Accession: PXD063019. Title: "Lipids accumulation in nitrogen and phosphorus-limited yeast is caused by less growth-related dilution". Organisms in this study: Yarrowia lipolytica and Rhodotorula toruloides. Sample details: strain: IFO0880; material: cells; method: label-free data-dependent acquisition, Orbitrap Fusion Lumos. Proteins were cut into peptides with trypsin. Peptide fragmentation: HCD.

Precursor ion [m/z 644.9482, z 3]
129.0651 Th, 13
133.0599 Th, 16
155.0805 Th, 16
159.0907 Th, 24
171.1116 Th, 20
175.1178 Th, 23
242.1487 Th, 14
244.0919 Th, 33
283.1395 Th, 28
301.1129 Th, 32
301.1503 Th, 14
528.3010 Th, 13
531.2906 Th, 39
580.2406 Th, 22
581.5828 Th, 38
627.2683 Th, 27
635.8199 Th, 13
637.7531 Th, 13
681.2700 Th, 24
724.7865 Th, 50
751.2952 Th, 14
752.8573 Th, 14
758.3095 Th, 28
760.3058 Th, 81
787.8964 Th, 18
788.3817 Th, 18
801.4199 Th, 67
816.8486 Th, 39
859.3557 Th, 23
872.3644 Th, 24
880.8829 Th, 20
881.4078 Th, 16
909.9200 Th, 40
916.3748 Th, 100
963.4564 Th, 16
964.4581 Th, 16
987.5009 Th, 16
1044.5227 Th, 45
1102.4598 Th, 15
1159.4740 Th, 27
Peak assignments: {"175.12": "y1", "627.27": "y4", "758.31": "y5", "859.36": "y6", "916.37": "y7", "1102.46": "y8", "1159.47": "y9", "580.24": "y9^2", "637.75": "y10^2", "681.27": "y11^2", "724.79": "y12^2", "760.31": "y13^2", "816.85": "y14^2", "880.88": "y15^2", "301.15": "b3", "751.30": "y13-18^2", "872.36": "y15-17^2", "155.08": "b2-18", "283.14": "b3-18", "242.15": "int(QL)", "159.09": "imm. W"}
Peptide matches:
1. ATQLASSDGWGTMC(+125.05)SHR (prob. 0.99)
Chemical formula: C79H121N25O28S2; Matched intensity: 57%; Neutral mass: 1931.823 Da; Residues whose order the peaks leave open: A1-T2, C14-H16